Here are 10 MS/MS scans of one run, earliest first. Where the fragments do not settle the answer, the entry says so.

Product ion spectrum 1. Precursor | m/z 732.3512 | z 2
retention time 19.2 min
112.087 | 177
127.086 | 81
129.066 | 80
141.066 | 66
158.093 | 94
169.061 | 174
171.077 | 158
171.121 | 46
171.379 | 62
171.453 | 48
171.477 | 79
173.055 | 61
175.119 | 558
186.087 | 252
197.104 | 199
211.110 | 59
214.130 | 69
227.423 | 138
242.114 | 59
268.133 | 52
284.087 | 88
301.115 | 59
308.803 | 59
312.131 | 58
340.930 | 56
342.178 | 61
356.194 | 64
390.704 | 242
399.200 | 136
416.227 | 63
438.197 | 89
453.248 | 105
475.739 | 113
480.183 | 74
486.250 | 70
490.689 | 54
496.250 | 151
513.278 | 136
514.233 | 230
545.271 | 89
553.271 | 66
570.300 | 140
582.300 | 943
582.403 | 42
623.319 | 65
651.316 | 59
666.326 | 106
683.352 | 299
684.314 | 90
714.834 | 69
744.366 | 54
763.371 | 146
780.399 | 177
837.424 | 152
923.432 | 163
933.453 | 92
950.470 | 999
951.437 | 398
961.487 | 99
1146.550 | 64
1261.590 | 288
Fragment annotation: none
First choice: no confident match

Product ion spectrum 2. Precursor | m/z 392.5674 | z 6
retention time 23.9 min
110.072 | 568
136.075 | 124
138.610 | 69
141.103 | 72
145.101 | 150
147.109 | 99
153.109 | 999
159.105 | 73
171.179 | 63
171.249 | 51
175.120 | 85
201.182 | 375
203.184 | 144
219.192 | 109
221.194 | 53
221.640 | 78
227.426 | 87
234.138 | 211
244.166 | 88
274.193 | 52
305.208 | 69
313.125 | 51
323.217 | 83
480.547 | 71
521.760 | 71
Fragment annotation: none
First choice: no reliable match

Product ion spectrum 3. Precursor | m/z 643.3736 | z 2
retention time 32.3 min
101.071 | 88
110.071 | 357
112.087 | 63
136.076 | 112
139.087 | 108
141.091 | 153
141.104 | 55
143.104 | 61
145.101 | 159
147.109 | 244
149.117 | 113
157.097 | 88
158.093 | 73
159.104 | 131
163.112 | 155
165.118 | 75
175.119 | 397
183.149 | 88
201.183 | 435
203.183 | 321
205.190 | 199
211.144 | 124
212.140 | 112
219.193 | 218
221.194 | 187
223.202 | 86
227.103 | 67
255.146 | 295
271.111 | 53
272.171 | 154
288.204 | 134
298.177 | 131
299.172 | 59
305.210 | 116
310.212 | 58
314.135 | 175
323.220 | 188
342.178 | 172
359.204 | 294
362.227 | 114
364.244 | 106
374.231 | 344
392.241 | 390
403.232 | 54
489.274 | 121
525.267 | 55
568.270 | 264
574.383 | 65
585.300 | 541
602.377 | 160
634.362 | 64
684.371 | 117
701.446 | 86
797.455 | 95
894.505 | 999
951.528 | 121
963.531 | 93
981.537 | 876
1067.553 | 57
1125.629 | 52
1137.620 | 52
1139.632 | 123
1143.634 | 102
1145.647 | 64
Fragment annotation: y1 at 175.119, y2 at 272.171, y3 at 359.204, y5 at 585.300, y6 at 684.371, y7 at 797.455, y8 at 894.505, b1 at 392.241, b3 at 602.377, b4 at 701.446, y1-NH3 at 158.093, y2-NH3 at 255.146, y3-NH3 at 342.178, y5-NH3 at 568.270, a1 at 364.244, a3 at 574.383, precursor-H2O^2+ at 634.362, internal-PLV at 310.212, internal-PES at 314.135, Imm-R-NH3 at 112.087
First choice: (itraq8)-SPLVPESPR
Est. probability: 0.95

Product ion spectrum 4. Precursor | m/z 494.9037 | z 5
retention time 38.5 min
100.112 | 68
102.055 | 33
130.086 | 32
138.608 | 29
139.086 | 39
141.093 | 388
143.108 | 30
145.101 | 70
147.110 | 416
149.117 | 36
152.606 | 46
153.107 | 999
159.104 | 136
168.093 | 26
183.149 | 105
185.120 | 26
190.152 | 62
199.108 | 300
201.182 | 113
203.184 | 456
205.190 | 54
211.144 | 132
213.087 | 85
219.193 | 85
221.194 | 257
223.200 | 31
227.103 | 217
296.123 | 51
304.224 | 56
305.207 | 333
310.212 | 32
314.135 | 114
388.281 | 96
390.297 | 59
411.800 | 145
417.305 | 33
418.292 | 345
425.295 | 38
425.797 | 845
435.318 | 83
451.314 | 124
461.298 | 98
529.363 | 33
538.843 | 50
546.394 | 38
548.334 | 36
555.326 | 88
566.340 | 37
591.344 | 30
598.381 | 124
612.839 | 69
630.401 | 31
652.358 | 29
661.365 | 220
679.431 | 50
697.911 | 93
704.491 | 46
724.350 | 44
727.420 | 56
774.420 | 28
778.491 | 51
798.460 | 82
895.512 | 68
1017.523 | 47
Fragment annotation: none
First choice: none found

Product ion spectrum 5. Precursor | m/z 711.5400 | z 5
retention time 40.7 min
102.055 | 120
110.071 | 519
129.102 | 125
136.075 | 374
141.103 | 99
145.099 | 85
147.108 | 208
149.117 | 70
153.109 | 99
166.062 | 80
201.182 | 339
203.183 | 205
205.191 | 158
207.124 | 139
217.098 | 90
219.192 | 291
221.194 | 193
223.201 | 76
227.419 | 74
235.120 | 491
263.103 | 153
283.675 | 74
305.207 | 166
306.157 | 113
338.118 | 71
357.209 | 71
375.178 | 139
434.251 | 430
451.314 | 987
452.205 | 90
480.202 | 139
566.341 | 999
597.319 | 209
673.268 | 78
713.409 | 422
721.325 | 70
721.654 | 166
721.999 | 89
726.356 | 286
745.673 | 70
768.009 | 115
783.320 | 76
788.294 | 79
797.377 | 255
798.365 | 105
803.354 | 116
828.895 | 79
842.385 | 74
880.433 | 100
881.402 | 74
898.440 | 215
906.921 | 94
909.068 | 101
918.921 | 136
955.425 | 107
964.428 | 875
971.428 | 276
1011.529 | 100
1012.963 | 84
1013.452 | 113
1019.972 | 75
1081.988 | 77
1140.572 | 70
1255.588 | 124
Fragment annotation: none
First choice: no peptide assigned

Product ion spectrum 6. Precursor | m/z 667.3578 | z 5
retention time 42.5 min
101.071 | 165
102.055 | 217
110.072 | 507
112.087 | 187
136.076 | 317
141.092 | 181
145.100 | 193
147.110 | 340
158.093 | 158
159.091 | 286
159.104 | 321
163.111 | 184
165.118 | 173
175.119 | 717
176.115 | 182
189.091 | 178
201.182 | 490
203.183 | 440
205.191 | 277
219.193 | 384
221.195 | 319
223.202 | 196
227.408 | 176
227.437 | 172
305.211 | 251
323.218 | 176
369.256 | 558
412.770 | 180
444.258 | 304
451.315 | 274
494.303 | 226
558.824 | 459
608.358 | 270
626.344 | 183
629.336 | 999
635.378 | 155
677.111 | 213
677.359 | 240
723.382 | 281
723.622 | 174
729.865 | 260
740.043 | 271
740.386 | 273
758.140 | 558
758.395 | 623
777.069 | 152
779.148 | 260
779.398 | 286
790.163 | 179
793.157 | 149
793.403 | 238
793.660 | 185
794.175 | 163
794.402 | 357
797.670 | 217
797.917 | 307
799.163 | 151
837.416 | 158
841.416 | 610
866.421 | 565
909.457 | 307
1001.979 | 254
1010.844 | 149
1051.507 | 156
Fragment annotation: none
First choice: unassigned

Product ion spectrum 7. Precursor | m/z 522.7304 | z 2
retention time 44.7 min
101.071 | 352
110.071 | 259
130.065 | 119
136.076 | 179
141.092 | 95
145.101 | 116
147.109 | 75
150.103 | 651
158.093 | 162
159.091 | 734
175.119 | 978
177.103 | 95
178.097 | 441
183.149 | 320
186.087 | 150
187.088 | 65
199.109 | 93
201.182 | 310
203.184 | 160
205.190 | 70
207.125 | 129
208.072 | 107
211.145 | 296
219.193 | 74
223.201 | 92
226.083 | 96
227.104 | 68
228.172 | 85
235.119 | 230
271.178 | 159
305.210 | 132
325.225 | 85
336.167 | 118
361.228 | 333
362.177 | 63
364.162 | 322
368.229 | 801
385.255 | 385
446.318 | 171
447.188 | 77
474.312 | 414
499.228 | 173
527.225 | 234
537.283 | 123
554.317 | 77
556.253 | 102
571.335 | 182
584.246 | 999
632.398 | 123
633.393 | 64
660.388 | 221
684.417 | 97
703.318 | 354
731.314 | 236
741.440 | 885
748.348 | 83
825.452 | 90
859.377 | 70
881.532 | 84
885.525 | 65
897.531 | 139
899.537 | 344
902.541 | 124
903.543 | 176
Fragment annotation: none
First choice: none found

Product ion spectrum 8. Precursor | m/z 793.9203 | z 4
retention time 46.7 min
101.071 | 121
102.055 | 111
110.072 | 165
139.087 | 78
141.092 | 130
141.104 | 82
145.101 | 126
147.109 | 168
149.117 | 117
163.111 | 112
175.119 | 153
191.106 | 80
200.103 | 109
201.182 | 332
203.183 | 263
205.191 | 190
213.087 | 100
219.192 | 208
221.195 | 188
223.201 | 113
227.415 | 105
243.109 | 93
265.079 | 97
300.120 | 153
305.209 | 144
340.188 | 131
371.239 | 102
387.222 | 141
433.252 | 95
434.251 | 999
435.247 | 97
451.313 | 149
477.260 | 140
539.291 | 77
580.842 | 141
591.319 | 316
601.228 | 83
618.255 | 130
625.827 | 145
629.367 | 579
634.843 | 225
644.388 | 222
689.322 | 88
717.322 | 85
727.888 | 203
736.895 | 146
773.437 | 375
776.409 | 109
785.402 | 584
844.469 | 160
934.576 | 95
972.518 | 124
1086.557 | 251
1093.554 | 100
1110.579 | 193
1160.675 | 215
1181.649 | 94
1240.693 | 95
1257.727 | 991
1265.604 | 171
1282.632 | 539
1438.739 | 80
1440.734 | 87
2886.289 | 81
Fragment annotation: y1 at 175.119, y3 at 371.239, y5 at 934.576, y7 at 1160.675, y7^2+ at 580.842, y8 at 1257.727, y8^2+ at 629.367, b1 at 434.251, b3 at 644.388, b4 at 773.437, b5 at 844.469, b6 at 972.518, b7 at 1086.557, y8-NH3 at 1240.693, b8-H2O at 1181.649, internal-PDS at 300.120, internal-PLE at 340.188, internal-PDSFGN at 618.255, Imm-Q at 101.071, Imm-E at 102.055
First choice: (itraq8)-EPLEAQNIPDSFGNVPPEMK(itraq8)PVR
Est. probability: 0.99

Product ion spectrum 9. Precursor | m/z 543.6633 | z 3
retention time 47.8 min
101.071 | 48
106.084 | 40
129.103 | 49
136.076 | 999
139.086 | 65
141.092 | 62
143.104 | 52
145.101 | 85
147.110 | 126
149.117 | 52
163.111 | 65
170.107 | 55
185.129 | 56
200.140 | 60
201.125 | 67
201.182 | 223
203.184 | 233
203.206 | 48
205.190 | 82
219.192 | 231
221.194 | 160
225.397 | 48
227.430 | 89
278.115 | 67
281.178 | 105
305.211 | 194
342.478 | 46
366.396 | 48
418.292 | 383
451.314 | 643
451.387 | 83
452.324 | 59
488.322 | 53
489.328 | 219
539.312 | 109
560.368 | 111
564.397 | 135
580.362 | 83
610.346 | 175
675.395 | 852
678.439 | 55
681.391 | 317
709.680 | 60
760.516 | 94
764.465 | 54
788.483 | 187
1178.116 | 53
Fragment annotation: y1 at 451.314, y2 at 564.397, y3 at 678.439, b1 at 418.292, b2 at 489.328, b3 at 560.368, b4 at 675.395, b5 at 788.483, Imm-Y at 136.076, cleaved tag at 305.211
First choice: (itraq8)-LAADLYNIK(itraq8)
Est. probability: 0.98

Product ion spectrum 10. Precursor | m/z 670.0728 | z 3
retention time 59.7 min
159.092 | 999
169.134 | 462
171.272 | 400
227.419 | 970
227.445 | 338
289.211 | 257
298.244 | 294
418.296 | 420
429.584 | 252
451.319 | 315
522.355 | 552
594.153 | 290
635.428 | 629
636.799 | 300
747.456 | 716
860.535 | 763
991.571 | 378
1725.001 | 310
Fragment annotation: y1 at 451.319, y2 at 522.355, y3 at 635.428, b1 at 418.296, b4 at 747.456, b5 at 860.535, b6 at 991.571, Imm-W at 159.092
First choice: (itraq8)-ILTDIMWPVIAK(itraq8)
Est. probability: 0.98

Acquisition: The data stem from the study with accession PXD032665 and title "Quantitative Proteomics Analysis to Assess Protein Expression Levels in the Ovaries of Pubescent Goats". Sample: Capra hircus. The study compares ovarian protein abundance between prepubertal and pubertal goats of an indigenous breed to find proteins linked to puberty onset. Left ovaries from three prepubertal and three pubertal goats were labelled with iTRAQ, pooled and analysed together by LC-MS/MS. Recorded for this sample: strain: Anhui white goat; material: ovary; itraq mix: prepubertal and pubertal ovaries. Peptides were produced with trypsin as the protease. The instrument in this experiment was Q Exactive HF.